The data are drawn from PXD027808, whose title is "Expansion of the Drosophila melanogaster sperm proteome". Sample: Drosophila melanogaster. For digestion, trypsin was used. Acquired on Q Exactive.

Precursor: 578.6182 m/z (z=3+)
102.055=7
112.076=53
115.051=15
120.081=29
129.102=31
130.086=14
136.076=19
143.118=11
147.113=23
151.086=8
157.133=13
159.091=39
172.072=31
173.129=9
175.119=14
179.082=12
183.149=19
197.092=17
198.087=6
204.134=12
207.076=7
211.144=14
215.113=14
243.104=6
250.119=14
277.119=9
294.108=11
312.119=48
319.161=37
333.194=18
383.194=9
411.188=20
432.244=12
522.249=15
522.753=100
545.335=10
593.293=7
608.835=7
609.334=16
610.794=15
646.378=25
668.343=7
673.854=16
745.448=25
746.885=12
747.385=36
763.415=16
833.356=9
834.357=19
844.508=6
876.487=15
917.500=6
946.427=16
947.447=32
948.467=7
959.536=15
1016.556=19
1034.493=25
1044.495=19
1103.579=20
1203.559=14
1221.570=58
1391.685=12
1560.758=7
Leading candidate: GGGATGIWSNSHYIWK (good, 90%)
Calculated mass: 1732.8322 Da | Error: +0.4 ppm | Share of listed intensity explained: 22% | Cleavages seen: 7 of 15 | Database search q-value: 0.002 | Termini: one end was not made by the enzyme
Matched peaks: b2 115.051, y1-H2O 129.102, y1-NH3 130.086, Y immonium 136.076, y1 147.113, W immonium 159.091, b3 172.072, y2 333.194, y4 609.334, y9 2+ 610.794, y8 1034.493, y9-NH3 1203.559